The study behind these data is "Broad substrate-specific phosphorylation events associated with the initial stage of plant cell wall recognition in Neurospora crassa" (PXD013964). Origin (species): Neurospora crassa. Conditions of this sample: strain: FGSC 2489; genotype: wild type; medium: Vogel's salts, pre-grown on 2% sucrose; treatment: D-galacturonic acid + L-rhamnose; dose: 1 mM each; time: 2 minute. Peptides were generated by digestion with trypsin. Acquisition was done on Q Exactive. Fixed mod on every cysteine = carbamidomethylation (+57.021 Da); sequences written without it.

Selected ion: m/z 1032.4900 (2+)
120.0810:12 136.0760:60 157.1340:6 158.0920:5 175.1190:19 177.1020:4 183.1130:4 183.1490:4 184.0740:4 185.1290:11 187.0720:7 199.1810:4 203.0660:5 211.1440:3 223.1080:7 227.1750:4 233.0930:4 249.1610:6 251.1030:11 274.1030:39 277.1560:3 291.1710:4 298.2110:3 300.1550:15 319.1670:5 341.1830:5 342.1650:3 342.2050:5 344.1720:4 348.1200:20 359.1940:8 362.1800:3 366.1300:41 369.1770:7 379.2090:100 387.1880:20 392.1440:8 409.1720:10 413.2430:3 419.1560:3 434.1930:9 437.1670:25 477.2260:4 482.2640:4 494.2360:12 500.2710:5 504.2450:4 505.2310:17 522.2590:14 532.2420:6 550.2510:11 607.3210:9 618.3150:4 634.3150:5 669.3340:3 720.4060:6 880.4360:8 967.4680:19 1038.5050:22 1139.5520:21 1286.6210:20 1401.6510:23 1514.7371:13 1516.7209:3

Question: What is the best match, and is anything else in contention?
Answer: YSDALLDFTASCIIDGFR [confident, 99%]

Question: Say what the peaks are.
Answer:
m/z 175.1190: y1
m/z 379.2090: y3
m/z 494.2360: y4
m/z 607.3210: y5
m/z 720.4060: y6
m/z 880.4360: y7
m/z 967.4680: y8
m/z 1038.5050: y9
m/z 1139.5520: y10
m/z 1286.6210: y11
m/z 1401.6510: y12
m/z 1514.7371: y13
m/z 251.1030: b2
m/z 366.1300: b3
m/z 437.1670: b4
m/z 550.2510: b5
m/z 158.0920: y1-NH3
m/z 362.1800: y3-NH3
m/z 233.0930: b2-H2O
m/z 348.1200: b3-H2O
m/z 419.1560: b4-H2O
m/z 532.2420: b5-H2O
m/z 223.1080: a2
m/z 409.1720: a4
m/z 522.2590: a5
m/z 157.1340: AL-CO internal
m/z 185.1290: AL internal
m/z 187.0720: DA internal
m/z 199.1810: LL-CO internal
m/z 203.0660: SD internal
m/z 227.1750: LL internal
m/z 274.1030: SDA internal
m/z 298.2110: ALL internal
m/z 300.1550: DAL internal
m/z 342.2050: LLD internal
m/z 387.1880: SDAL internal
m/z 413.2430: DALL internal
m/z 120.0810: immonium F
m/z 136.0760: immonium Y

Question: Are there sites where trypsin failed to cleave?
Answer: None.

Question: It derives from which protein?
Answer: Mitochondrial import receptor subunit tom70 (tom70, P23231), residues 219 to 236.

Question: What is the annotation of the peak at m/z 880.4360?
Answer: The peak at m/z 880.4360 is y7: the last 7 residues (CIIDGFR), charge 1+.